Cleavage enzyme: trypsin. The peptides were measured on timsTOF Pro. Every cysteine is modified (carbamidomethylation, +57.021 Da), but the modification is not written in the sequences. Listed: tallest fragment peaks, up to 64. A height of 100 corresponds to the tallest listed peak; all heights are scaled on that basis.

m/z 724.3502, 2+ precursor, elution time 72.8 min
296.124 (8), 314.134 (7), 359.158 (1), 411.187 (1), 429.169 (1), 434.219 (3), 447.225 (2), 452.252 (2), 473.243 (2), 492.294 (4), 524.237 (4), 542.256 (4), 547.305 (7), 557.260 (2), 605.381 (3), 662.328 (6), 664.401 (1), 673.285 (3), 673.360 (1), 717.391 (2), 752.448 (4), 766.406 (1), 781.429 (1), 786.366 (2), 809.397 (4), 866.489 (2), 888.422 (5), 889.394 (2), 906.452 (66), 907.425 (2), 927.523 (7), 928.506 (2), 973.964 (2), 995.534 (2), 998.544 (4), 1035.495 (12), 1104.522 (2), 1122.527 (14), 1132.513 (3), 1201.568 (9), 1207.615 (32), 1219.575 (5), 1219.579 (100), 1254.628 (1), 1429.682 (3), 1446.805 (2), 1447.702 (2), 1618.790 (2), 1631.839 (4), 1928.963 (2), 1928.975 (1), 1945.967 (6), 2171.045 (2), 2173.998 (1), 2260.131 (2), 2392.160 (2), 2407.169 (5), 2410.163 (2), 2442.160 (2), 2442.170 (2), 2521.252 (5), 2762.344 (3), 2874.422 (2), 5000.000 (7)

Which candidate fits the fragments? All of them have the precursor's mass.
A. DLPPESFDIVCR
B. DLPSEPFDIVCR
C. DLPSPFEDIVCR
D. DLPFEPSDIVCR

Best fit: B

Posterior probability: 0.99
Explained peaks: {"PSE-H2O internal": 296.12, "PSE internal": 314.13, "PSEP internal": 411.19, "y3": 434.22, "PFDI internal": 473.24, "b5-H2O": 524.24, "y4": 547.31, "y5": 662.33, "PSEPFD internal": 673.29, "b7": 786.37, "y6": 809.40, "y7": 906.45, "y8": 1035.50, "y9-H2O": 1104.52, "y9": 1122.53, "y10-H2O": 1201.57, "y10": 1219.58}